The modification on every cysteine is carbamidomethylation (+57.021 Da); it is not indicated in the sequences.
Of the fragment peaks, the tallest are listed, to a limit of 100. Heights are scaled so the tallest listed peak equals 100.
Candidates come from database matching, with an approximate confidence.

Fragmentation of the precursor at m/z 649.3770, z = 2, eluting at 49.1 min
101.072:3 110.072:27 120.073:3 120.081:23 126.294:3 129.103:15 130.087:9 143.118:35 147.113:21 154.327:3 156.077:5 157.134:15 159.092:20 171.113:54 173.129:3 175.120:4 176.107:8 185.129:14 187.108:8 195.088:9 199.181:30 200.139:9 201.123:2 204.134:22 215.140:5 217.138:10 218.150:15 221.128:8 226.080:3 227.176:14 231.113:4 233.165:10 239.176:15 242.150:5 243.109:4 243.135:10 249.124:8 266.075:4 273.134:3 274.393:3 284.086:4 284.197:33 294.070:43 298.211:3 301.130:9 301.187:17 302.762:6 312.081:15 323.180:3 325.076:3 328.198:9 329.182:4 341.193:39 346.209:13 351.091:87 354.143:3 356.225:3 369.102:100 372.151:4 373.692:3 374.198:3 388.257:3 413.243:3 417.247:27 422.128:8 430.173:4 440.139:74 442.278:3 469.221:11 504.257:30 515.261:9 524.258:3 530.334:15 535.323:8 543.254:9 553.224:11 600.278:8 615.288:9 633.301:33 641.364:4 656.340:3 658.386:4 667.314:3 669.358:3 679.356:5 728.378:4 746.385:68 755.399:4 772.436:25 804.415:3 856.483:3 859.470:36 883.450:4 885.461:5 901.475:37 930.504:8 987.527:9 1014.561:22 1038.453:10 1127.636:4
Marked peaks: {"147.113": "y1 +K", "218.150": "y2 +A", "346.209": "y3 +Q", "417.247": "y4 +A", "530.334": "y5 +L", "658.386": "y6 +Q", "772.436": "y7 +N", "901.475": "y8 +E", "1014.561": "y9 +L", "1127.636": "y10 +L", "171.113": "b2 +VA", "284.197": "b3 +L", "129.103": "y1-H2O", "130.087": "y1-NH3", "200.139": "y2-H2O", "201.123": "y2-NH3", "328.198": "y3-H2O", "329.182": "y3-NH3", "641.364": "y6-NH3", "755.399": "y7-NH3", "143.118": "a2", "298.211": "internal-ALL", "354.143": "internal-ENQ-H2O", "372.151": "internal-ENQ", "101.072": "immonium Q"}
Putative IDs:
1. VALLENQLAQAK 99%
PTMs: none; Chemical formula: C57H100N16O18; Error: -0.5 ppm; Matched intensity: 27%; Bonds covered: 10 of 11; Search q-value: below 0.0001; Observed mass: 1296.739 Da; Order taken from the database: V1-A2

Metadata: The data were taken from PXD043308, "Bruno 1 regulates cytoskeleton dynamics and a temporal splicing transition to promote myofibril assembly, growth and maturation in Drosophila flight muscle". Origin (species): Drosophila melanogaster. Dissected flight muscle (30 flies per sample) processed with iST kit (trypsin); peptides separated on 25 cm C18 nanoLC column, 100 min gradient; Q Exactive HF, data-dependent top-10 acquisition, label-free. Peptides were generated by digestion with trypsin. Which instrument and fragmentation? Q Exactive HF and HCD.